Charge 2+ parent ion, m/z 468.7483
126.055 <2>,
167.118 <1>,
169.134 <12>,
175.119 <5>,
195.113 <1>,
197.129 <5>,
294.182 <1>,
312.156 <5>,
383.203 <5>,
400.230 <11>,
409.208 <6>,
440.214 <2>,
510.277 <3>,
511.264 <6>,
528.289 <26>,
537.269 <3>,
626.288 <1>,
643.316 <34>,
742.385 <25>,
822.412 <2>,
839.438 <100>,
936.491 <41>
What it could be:
* PPVDQPQR (99%)
Elemental formula: C40H65N13O13 | Precursor error: -0.5 ppm | Matched intensity: 99% | Bonds covered: 6 of 7
Labelled peaks:
175.119	y_1
400.230	y_3
528.289	y_4
643.316	y_5
742.385	y_6
839.438	y_7
195.113	b_2
294.182	b_3
409.208	b_4
537.269	b_5
383.203	y_3-NH3
510.277	y_4-H2O
511.264	y_4-NH3
626.288	y_5-NH3
822.412	y_7-NH3
167.118	a_2
936.491	precursor
169.134	int. PV-CO
197.129	int. PV
312.156	int. PVD
440.214	int. PVDQ

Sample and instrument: Organisms in this study: Spodoptera frugiperda and Trichoplusia ni. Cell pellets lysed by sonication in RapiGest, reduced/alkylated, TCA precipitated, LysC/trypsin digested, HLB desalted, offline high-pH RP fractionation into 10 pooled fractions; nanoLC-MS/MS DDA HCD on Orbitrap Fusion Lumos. Recorded for this sample: strain: High Five; material: cells; extract: tryptic peptides, high pH reversed-phase prefractionated; method: MaxQuant Andromeda peak list, HCD FTMS. Protease for the digest: trypsin. Charge deconvolution was applied to those fragments whose charge was readable.